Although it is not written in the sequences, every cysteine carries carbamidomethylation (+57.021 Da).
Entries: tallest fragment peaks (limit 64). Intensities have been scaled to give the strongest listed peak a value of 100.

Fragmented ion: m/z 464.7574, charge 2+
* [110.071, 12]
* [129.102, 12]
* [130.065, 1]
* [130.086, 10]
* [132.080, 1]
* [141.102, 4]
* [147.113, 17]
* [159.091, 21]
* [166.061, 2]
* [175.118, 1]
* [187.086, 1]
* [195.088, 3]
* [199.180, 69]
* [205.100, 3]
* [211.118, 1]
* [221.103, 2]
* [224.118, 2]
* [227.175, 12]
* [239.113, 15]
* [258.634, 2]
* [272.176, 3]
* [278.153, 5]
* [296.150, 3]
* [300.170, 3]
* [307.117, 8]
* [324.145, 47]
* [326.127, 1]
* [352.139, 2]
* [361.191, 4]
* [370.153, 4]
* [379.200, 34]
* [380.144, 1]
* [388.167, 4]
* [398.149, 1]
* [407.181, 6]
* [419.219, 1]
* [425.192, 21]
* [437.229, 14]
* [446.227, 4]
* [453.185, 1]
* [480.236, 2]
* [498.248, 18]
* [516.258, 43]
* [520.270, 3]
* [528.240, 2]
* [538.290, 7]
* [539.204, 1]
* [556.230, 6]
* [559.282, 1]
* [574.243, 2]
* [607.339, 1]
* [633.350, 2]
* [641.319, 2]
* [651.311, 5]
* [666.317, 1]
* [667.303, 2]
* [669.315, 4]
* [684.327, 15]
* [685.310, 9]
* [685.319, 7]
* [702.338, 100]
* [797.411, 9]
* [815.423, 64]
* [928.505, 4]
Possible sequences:
1. ILWHTMK [99%]
Modifications: none | Molecular formula: C44H69N11O9S | Calculated monoisotopic mass: 927.5000 Da | Bond coverage: 6 of 6 | Neutral mass: 927.500 Da
Fragment assignments:
* [110.071, 12] [immonium H]
* [129.102, 12] [y1-H2O]
* [130.065, 1] [unknown]
* [130.086, 10] [y1-NH3]
* [132.080, 1] [unknown]
* [141.102, 4] [unknown]
* [147.113, 17] [y1]
* [159.091, 21] [immonium W]
* [166.061, 2] [unknown]
* [175.118, 1] [unknown]
* [187.086, 1] [unknown]
* [195.088, 3] [unknown]
* [199.180, 69] [a2]
* [205.100, 3] [unknown]
* [211.118, 1] [internal-HT-CO]
* [221.103, 2] [internal-HT-H2O]
* [224.118, 2] [unknown]
* [227.175, 12] [b2]
* [239.113, 15] [internal-HT]
* [258.634, 2] [y4++]
* [272.176, 3] [internal-LW-CO]
* [278.153, 5] [y2]
* [296.150, 3] [internal-WH-CO]
* [300.170, 3] [internal-LW]
* [307.117, 8] [unknown]
* [324.145, 47] [internal-WH]
* [326.127, 1] [unknown]
* [352.139, 2] [unknown]
* [361.191, 4] [y3-H2O]
* [370.153, 4] [internal-HTM]
* [379.200, 34] [y3]
* [380.144, 1] [unknown]
* [388.167, 4] [unknown]
* [398.149, 1] [unknown]
* [407.181, 6] [internal-WHT-H2O]
* [419.219, 1] [unknown]
* [425.192, 21] [internal-WHT]
* [437.229, 14] [internal-LWH]
* [446.227, 4] [unknown]
* [453.185, 1] [unknown]
* [480.236, 2] [unknown]
* [498.248, 18] [y4-H2O]
* [516.258, 43] [y4]
* [520.270, 3] [unknown]
* [528.240, 2] [unknown]
* [538.290, 7] [unknown]
* [539.204, 1] [unknown]
* [556.230, 6] [internal-WHTM]
* [559.282, 1] [unknown]
* [574.243, 2] [unknown]
* [607.339, 1] [unknown]
* [633.350, 2] [b5-H2O]
* [641.319, 2] [unknown]
* [651.311, 5] [unknown]
* [666.317, 1] [unknown]
* [667.303, 2] [unknown]
* [669.315, 4] [unknown]
* [684.327, 15] [y5-H2O]
* [685.310, 9] [y5-NH3]
* [685.319, 7] [unknown]
* [702.338, 100] [y5]
* [797.411, 9] [y6-H2O]
* [815.423, 64] [y6]
* [928.505, 4] [prec]

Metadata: The peptides come from proteins digested with trypsin. MS/MS acquired on Orbitrap Fusion Lumos.